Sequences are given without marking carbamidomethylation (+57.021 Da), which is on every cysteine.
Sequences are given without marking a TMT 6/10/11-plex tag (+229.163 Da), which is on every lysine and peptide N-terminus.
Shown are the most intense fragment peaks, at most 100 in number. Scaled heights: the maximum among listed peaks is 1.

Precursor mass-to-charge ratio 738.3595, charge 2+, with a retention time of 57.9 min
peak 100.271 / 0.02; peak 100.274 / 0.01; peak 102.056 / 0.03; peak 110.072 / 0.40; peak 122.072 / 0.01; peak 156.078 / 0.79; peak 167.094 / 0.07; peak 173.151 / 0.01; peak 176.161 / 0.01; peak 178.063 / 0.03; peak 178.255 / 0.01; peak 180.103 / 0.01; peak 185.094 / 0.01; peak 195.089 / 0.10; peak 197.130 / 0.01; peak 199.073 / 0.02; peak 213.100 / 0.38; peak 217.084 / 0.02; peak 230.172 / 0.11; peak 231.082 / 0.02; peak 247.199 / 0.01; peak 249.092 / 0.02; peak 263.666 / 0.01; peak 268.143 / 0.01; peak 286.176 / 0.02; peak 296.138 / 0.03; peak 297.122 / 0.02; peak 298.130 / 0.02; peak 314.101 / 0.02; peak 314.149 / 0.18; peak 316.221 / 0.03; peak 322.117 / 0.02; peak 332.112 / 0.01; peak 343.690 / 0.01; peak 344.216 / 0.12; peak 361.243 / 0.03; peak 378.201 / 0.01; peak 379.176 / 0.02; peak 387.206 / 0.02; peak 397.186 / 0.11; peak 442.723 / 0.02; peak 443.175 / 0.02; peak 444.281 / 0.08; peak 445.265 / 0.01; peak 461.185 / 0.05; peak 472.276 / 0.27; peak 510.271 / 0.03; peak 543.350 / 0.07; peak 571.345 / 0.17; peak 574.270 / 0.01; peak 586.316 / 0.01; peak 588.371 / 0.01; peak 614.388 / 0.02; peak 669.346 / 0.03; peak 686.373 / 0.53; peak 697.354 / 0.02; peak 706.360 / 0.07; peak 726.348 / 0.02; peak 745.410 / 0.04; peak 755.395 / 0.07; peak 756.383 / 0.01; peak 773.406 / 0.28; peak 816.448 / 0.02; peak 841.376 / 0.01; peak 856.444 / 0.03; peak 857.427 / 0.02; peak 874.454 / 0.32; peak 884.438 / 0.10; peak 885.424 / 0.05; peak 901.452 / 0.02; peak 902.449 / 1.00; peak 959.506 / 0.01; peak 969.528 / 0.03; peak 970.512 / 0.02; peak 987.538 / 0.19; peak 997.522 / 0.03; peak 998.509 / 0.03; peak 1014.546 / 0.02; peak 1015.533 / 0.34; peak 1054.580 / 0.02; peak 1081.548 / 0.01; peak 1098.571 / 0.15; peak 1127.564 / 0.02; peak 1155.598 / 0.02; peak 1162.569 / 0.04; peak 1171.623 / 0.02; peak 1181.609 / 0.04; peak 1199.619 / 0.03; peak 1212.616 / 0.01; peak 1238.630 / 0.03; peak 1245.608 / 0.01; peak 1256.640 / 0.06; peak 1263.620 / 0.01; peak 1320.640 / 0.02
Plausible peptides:
- NQVDSEIM[Oxidation]TGH (0.99)
Modifications: oxidation on M8 | Chemical formula: C57[13C]4H99N16[15N]O23S | Error: +8.1 ppm | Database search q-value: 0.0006 | From protein: Ribosomal protein uS12 methylthiotransferase RimO (rimO, Q24W37) | Residues: 18-28 | Species: Desulfitobacterium hafniense | Observed mass: 1474.704 Da | Cleavage: one end was not made by the enzyme | Order not shown by the fragments: none
Marked peaks: y1 (156.078) | y2 (213.100) | y3 (314.149) | y4 (461.185) | y5 (574.270) | b1 (344.216) | b2 (472.276) | b3 (571.345) | b4 (686.373) | b5 (773.406) | b6 (902.449) | b7 (1015.533) | b8 (1162.569) | b9 (1263.620) | b10 (1320.640) | y2-H2O (195.089) | y3-H2O (296.138) | y4-CH4SO (397.186) | y4-H2O (443.175) | y5-CH4SO (510.271) | y7-CH4SO (726.348) | y8-CH4SO (841.376) | b4-NH3 (669.346) | b5-H2O (755.395) | b5-NH3 (756.383) | b6-H2O (884.438) | b6-NH3 (885.424) | b7-H2O (997.522) | b7-NH3 (998.509) | b8-CH4SO (1098.571) | b9-CH4SO (1199.619) | b9-H2O (1245.608) | b10-CH4SO (1256.640) | a1 (316.221) | a2 (444.281) | a3 (543.350) | a5 (745.410) | a6 (874.454) | a7 (987.538) | p-CH4SO++ (706.360) | int SE-H2O (199.073) | int SE (217.084) | int M[Oxidation]T-H2O (231.082) | int M[Oxidation]T (249.092) | int DSE-H2O (314.101) | int DSE (332.112) | E immonium (102.056) | H immonium (110.072) | cleaved tag (230.172)

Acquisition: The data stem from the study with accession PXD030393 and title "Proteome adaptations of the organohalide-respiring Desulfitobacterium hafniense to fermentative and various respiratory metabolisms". The sample analysed here came from Desulfitobacterium hafniense DCB-2. Experimental condition: strain: DCB-2; material: cells; extract: OFF-Gel peptide fraction; fraction: 01. Proteins were cut into peptides with trypsin. Spectra were acquired by HCD fragmentation; the instrument was Orbitrap Fusion Lumos.